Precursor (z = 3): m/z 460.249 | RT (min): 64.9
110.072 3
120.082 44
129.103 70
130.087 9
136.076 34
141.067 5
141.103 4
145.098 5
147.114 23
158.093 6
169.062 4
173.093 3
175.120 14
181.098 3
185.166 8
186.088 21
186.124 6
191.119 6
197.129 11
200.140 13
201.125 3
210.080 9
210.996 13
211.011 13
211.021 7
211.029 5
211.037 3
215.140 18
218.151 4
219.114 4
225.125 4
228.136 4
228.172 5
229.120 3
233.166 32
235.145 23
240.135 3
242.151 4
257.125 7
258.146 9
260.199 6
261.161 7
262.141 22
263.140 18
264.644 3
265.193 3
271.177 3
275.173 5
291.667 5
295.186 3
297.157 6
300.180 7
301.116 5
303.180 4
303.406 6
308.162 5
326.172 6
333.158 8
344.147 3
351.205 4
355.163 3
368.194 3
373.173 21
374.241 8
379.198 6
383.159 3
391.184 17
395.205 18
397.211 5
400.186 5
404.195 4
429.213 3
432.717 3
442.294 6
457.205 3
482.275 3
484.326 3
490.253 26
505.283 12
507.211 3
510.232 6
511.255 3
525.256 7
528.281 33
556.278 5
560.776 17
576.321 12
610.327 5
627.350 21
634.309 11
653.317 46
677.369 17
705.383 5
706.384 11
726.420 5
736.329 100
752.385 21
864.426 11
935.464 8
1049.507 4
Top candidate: VKANDVVYVEDK
Confidence: 0.99
PTMs: none
Monoisotopic mass: 1377.7140 Da
Bonds covered: 8 of 11
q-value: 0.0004
Precursor neutral mass: 1377.725 Da
Order not shown by the fragments: V1-K2, A3-D5
What each peak is:
* 129.10 = y1-H2O
* 130.09 = y1-NH3
* 136.08 = imm Y
* 141.10 = b3-H2O²⁺
* 147.11 = y1
* 228.17 = b2
* 262.14 = y2
* 264.64 = b5²⁺
* 301.12 = int AND
* 344.15 = int VED
* 373.17 = y3-H2O
* 391.18 = y3
* 400.19 = int ANDV
* 429.21 = int KAND
* 490.25 = y4
* 507.21 = int YVED
* 511.26 = b5-NH3
* 528.28 = b5
* 610.33 = b6-NH3
* 627.35 = b6
* 653.32 = y5
* 726.42 = b7
* 752.39 = y6

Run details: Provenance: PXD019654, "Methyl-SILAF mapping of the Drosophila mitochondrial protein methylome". The sample under study is from Drosophila melanogaster. Proteins were subjected to digestion with trypsin. Tandem mass spectra were obtained by HCD.